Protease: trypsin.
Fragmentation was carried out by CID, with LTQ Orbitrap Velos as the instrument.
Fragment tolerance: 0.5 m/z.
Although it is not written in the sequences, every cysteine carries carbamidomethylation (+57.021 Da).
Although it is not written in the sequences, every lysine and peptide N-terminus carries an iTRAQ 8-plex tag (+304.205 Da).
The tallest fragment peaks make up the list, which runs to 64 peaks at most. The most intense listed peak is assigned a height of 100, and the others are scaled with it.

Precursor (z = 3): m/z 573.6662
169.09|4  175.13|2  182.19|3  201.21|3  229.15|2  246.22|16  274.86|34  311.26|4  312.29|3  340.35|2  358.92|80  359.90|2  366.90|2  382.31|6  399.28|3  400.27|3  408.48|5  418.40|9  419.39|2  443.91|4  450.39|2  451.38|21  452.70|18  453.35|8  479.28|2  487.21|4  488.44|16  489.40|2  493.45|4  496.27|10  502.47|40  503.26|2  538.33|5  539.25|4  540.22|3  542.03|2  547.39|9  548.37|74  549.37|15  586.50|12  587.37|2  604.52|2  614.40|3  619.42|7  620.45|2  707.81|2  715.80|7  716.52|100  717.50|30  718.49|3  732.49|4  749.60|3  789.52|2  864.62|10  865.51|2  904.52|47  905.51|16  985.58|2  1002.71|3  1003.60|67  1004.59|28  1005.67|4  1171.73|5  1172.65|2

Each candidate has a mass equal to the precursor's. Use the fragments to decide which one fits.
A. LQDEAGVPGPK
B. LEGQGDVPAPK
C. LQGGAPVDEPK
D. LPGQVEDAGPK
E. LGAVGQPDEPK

The answer is B. Matching the b and y ions to the spectrum gives 6 for A, 16 for B, 6 for C, 5 for D and 6 for E.

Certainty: confident
Peak labels: [(451.38, "y1"), (548.37, "y2"), (274.86, "y2²⁺"), (619.42, "y3"), (716.52, "y4"), (358.92, "y4²⁺"), (408.48, "y5²⁺"), (418.40, "b1"), (547.39, "b2"), (732.49, "b4"), (789.52, "b5"), (904.52, "b6"), (452.70, "b6²⁺"), (1003.60, "b7"), (502.47, "b7²⁺"), (1171.73, "b9"), (443.91, "b6-H2O²⁺"), (985.58, "b7-H2O"), (493.45, "b7-H2O²⁺"), (586.50, "b9²⁺ or b3-H2O"), (419.39, "b1 iso1"), (549.37, "y2 iso1"), (620.45, "y3 iso1"), (717.50, "y4 iso1"), (905.51, "b6 iso1"), (1004.59, "b7 iso1")]